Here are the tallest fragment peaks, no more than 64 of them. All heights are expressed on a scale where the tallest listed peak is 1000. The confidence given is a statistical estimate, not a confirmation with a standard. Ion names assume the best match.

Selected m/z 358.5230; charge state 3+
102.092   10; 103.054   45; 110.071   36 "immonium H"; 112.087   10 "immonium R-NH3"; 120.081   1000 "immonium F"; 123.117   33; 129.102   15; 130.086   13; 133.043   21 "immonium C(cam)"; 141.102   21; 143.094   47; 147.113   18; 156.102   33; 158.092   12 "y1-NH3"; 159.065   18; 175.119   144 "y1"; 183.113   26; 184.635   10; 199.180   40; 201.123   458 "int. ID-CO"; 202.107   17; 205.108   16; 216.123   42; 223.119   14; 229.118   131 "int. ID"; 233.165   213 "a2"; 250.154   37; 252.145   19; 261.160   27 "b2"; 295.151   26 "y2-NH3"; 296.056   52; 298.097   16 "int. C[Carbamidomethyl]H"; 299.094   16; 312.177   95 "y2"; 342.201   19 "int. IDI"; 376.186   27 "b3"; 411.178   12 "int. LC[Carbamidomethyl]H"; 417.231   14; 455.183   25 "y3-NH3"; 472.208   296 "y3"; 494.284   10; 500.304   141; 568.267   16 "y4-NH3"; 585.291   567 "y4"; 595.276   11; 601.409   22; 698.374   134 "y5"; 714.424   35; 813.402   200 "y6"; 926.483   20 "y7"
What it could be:
1. FIDILC[Carbamidomethyl]HR: 99%
Precursor mass error: -1.5 ppm
Explained intensity: 82%
Backbone bonds with an ion: 7 of 7
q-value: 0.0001
Protein's organism: Danio rerio
Observed mass: 1072.547 Da

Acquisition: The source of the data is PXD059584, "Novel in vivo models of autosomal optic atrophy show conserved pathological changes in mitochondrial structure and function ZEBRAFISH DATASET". Sampled organism(s): Danio rerio. Recorded for this sample: material: larval heads. The digesting enzyme was trypsin. Data were collected on Q Exactive. Charge deconvolution was applied to those fragments whose charge was readable.